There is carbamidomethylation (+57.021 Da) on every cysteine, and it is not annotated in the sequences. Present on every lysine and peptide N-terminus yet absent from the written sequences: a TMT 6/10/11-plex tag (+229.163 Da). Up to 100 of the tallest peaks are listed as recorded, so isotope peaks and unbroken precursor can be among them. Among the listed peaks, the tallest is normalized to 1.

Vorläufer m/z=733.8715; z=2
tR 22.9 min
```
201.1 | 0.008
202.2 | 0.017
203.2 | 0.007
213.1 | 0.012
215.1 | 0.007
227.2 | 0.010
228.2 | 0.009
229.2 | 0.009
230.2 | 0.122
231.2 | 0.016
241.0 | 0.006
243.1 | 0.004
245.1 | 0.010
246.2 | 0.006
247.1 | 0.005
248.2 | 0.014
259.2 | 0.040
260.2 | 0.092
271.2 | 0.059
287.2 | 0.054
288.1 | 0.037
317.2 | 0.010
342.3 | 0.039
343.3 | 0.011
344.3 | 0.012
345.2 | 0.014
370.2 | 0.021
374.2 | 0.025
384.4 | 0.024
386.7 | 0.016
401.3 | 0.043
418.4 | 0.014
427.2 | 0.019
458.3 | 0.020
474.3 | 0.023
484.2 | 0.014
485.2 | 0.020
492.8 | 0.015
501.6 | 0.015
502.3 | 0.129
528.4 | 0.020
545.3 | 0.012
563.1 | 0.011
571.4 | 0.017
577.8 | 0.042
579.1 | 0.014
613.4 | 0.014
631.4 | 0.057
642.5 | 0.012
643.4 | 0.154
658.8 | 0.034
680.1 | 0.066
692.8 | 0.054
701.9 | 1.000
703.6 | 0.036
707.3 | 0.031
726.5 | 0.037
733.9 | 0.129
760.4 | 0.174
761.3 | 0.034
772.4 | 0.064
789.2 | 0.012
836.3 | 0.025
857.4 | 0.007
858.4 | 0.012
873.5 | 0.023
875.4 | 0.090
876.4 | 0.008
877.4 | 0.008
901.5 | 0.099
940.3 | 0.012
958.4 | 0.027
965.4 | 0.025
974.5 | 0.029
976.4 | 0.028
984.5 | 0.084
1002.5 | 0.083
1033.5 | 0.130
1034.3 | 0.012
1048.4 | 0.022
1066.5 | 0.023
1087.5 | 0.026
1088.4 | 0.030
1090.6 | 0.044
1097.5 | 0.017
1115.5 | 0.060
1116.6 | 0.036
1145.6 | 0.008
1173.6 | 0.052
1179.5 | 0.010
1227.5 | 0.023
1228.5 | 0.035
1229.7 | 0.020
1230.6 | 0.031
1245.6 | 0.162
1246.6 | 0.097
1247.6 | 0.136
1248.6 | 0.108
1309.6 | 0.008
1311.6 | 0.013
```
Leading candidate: GM[Oxidation]GTDEETLIR
Est. probability: 99%
Share of listed intensity explained: 22%
Backbone bonds with an ion: 8 of 10
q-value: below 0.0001
Protein match: Annexin A13 (Anxa13, Q99JG3)
Position in protein: 261-271
Organism: Mus musculus
Residues whose order the peaks leave open: L9-R11
Peak assignments:
* 259.2 = a1
* 271.2 = y2-NH3
* 287.2 = b1
* 401.3 = y3
* 485.2 = y4-NH3
* 502.3 = y4
* 631.4 = y5
* 707.3 = b5
* 760.4 = y6
* 761.3 = y6 M+1
* 836.3 = b6
* 875.4 = y7
* 876.4 = y7 M+1
* 958.4 = y8-H2O
* 965.4 = b7
* 976.4 = y8
* 1033.5 = y9
* 1034.3 = y9 M+1
* 1048.4 = b8-H2O
* 1066.5 = b8

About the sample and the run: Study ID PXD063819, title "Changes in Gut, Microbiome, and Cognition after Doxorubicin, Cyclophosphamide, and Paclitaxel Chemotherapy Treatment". Sample organism: Mus musculus. Digest: trypsin. Note that the instrument was Orbitrap Eclipse. Fragment m/z values are accurate only to about 0.5.